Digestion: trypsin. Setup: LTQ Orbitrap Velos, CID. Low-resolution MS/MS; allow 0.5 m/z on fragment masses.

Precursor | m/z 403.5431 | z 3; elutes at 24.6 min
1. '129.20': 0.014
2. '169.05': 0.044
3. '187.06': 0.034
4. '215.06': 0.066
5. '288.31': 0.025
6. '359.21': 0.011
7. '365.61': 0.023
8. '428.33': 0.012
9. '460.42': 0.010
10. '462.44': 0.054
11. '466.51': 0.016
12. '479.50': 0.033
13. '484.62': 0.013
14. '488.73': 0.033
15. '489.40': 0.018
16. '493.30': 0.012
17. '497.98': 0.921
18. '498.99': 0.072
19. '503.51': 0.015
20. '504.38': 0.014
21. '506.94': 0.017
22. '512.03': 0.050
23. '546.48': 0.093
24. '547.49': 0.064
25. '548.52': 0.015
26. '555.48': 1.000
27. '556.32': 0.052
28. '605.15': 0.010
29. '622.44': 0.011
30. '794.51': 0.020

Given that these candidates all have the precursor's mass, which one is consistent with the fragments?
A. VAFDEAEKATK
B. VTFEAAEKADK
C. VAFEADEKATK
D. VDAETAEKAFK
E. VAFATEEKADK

VDAETAEKAFK, option D. The counts of b and y ions that match are 2 for A, 3 for B, 2 for C, 8 for D and 1 for E.

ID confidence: 0.99
Fragment ions: 555.48 y(10)^2, 497.98 y(9)^2, 546.48 y(10)-18^2, 215.06 b(2), 462.44 y(8)^2, 187.06 a(2), 488.73 y(9)-18^2, 794.51 y(7)